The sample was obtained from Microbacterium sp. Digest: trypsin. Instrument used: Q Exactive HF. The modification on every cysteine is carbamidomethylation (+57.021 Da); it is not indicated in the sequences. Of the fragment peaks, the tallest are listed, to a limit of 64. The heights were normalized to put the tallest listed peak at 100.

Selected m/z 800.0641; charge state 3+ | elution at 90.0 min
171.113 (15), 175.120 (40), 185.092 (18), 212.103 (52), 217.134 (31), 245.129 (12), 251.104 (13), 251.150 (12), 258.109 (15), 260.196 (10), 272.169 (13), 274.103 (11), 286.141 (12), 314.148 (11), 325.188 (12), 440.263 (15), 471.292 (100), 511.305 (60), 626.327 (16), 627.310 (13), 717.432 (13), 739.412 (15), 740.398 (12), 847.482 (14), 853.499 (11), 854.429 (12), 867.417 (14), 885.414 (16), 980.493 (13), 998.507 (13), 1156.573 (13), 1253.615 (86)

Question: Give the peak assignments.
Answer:
175.120: y1 +R
272.169: y2 +P
440.263: y4 +PA
511.305: y5 +A
626.327: y6 +D
739.412: y7 +L
854.429: y8 +D
1156.573: y12
1253.615: y13 +P
627.310: y13++
251.150: b2 +LH
885.414: b7
998.507: b8 +L
867.417: b7-H2O
980.493: b8-H2O
212.103: int. PGG
217.134: int. FP-CO
245.129: int. FP

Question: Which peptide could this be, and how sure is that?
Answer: LHEFAWTLFPGGSTDLDAPAPR 99%

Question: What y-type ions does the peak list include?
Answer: y1, y2, y4, y5, y6, y7, y8, y12 and y13.